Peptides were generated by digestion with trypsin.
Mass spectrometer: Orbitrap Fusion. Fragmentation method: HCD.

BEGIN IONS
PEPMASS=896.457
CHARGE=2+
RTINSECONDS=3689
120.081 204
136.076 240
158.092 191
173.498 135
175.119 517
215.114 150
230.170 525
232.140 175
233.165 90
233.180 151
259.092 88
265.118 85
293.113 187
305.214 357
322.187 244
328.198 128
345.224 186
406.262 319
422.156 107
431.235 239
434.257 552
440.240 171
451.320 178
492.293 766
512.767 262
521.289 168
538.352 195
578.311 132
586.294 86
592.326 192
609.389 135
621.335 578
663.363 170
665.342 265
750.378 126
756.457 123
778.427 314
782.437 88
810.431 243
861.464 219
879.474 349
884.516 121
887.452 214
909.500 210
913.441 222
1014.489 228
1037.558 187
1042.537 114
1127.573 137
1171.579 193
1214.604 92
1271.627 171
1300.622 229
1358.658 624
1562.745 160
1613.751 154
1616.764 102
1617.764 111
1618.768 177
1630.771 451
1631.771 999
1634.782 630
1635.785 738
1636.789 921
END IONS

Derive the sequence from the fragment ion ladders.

With a charge of 2+, the precursor at m/z 896.457 amounts to 1790.899 Da as a neutral molecule.

The y ladder begins at 19.018 (water plus a proton) and is read from the C-terminus:
y1 175.119: +156.101 = R
y2 232.140: +57.021 = G
y3 345.224: +113.084 = L/I
y4 492.293: +147.069 = F
y5 621.335: +129.042 = E
y6 750.378: +129.043 = E
y7 913.441: +163.063 = Y
y8 1014.489: +101.048 = T
y9 1127.573: +113.084 = L/I
y10 1214.604: +87.031 = S
y11 1271.627: +57.023 = G
y12 1358.658: +87.031 = S
From the final y ion to the whole peptide (MH+): 433.25 = E with the terminal +304.21

b ladder from the N-terminus, baseline proton = 1.007:
b1 434.257: +433.250 = E with the terminal +304.21
b2 521.289: +87.032 = S
b3 578.311: +57.022 = G
b4 665.342: +87.031 = S
b5 778.427: +113.085 = L/I
b6 879.474: +101.047 = T
b7 1042.537: +163.063 = Y
b8 1171.579: +129.042 = E
b9 1300.622: +129.043 = E

matched_peptide = [TMTpro]-ESGSLTYEEFLGR; calculated_mass = 1790.901 Da. The mass differences alone cannot distinguish L from I.

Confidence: 0.99
Labelled peaks:
ion	m/z
F immonium	120.081
Y immonium	136.076
y1-NH3	158.092
y1	175.119
y2-NH3	215.114
y2	232.140
int(EE)	259.092
int(TY)	265.118
int(YE)	293.113
cleaved tag	305.214
y3-NH3	328.198
y3	345.224
a1	406.262
int(YEE)	422.156
b1	434.257
y4	492.293
b2	521.289
b3	578.311
y5	621.335
b4	665.342
y6	750.378
b5	778.427
b6-H2O	861.464
b6	879.474
precursor-H2O++	887.452
y7	913.441
y8	1014.489
b7	1042.537
y9	1127.573
b8	1171.579
y10	1214.604
y11	1271.627
b9	1300.622
y12	1358.658